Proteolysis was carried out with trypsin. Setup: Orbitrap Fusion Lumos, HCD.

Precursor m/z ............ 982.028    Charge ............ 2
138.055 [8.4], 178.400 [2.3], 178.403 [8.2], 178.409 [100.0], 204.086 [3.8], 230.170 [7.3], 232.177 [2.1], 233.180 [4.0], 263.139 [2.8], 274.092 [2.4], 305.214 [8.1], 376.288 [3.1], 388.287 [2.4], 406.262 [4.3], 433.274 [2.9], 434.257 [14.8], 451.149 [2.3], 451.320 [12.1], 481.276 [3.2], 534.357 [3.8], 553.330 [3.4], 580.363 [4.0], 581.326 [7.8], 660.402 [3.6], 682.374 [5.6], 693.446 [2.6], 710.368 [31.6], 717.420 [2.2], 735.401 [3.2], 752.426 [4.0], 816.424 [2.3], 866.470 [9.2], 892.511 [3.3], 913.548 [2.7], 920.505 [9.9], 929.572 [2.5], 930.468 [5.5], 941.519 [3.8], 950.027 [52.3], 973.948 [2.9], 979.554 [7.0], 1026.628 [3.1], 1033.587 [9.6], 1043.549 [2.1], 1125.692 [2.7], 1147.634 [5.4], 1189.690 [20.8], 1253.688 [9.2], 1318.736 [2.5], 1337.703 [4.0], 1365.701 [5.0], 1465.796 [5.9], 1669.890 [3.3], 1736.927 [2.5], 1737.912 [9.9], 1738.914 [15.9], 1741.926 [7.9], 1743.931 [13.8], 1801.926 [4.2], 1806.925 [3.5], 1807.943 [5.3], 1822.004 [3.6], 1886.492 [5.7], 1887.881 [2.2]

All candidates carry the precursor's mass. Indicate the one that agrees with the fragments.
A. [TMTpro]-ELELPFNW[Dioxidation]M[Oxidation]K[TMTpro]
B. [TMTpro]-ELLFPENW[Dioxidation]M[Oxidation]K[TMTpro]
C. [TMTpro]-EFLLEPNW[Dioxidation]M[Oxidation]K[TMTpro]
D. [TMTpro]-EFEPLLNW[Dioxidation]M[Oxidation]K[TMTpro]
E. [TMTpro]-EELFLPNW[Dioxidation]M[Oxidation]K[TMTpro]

Answer: D
Matched b and y fragment ions: 7 for A, 7 for B, 8 for C, 12 for D and 7 for E.

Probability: 0.90
Ions assigned: 305.214 [cleaved tag], 406.262 [a1], 434.257 [b1], 451.320 [y1], 534.357 [y2-64], 553.330 [a2], 581.326 [b2], 682.374 [a3], 710.368 [b3], 752.426 [y3-64], 816.424 [y3], 866.470 [y4-64], 892.511 [a5], 920.505 [b5], 930.468 [y4], 950.027 [parent-64(2+)], 979.554 [y5-64], 1033.587 [b6], 1043.549 [y5], 1147.634 [b7], 1189.690 [y7-64], 1253.688 [y7], 1318.736 [y8-64], 1337.703 [a8], 1365.701 [b8], 1465.796 [y9-64]